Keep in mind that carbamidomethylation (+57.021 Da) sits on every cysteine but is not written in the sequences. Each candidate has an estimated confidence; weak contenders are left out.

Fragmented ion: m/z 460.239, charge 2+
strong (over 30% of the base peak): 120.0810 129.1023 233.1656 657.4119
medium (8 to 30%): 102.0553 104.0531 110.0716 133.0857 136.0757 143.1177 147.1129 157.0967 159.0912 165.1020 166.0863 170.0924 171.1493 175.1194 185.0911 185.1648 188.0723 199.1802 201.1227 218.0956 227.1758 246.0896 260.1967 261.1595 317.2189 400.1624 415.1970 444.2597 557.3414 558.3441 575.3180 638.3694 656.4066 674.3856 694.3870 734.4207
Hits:
1. NMVWEIK - 95%
Modifications: none; Chemical formula: C42H66N10O11S; Intensity explained: 24%; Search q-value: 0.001; Observed mass: 918.463 Da; Order not shown by the fragments: N1-M2, W4-E5
Fragment matches: 102.06 -> E immonium; 104.05 -> M immonium; 129.10 -> y1-H2O; 147.11 -> y1; 159.09 -> W immonium; 218.10 -> a2; 246.09 -> b2; 260.20 -> y2; 575.32 -> y4; 674.39 -> y5

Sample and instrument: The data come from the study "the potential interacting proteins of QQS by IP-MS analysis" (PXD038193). Taxonomy: Arabidopsis thaliana. Recorded for this sample: material: anthers; time: flower stage 12-15; genotype: wild type; extract: anti-FLAG immunoprecipitation. Protease for the digest: trypsin. Spectra were recorded on LTQ using HCD fragmentation.